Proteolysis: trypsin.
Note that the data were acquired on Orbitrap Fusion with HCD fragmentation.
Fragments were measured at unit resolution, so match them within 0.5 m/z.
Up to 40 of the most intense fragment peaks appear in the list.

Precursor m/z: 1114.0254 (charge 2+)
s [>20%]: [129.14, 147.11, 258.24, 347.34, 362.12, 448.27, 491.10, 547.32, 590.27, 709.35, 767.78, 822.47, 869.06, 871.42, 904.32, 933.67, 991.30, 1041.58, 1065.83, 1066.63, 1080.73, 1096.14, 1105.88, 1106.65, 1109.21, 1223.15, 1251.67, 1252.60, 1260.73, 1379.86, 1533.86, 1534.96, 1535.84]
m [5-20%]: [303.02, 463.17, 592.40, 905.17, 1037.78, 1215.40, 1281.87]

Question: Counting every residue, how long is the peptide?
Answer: It has 19 residues.

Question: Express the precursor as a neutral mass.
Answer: By the relation M = (m/z − 1.00728) × 2, M is 2226.036 Da.

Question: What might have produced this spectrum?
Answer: DMDEVEEKSKDVINFTAEK
Match probability: 99%

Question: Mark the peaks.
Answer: 129.14 -> y1-H2O; 147.11 -> y1; 258.24 -> y2-H2O; 347.34 -> y3; 362.12 -> b3; 448.27 -> y4; 463.17 -> a4; 491.10 -> b4; 590.27 -> b5; 709.35 -> y6; 822.47 -> y7; 869.06 -> y15++; 933.67 -> y16++; 991.30 -> y17++; 1105.88 -> parent-NH3++; 1251.67 -> y11; 1379.86 -> y12

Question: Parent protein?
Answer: Molybdopterin synthase catalytic subunit (MOCS2, O96007), residues 35 to 53.

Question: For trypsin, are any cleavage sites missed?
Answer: 2: after K8 and K10.

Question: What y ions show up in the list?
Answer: y1, y3, y4, y6, y7, y11, y12, y15, y16 and y17.